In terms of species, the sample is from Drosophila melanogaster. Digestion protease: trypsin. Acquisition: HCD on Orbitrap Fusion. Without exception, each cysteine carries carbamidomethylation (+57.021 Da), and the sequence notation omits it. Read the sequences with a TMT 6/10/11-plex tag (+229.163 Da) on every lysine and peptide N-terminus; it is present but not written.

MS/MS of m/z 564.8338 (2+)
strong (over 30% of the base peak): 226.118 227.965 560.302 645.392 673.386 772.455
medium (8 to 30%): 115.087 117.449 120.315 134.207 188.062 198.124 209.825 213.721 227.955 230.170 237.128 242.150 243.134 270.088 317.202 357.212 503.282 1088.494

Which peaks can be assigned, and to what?
ion	m/z
y3 +PQL	357.212
b1 +S	317.202
b2 +W	503.282
b3 +G	560.302
b4 +I	673.386
b5 +V	772.455
y2-H2O	242.150
y2-NH3	243.134
a4	645.392
int(PQ-CO)	198.124
int(PQ)	226.118
cleaved tag	230.170

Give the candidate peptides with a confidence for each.
SWGIVPQL
Conf.: 0.99
Alternatives: none

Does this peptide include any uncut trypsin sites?
Zero.

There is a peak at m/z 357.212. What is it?
m/z 357.212: y3, the last 3 residues (PQL), charge 1+.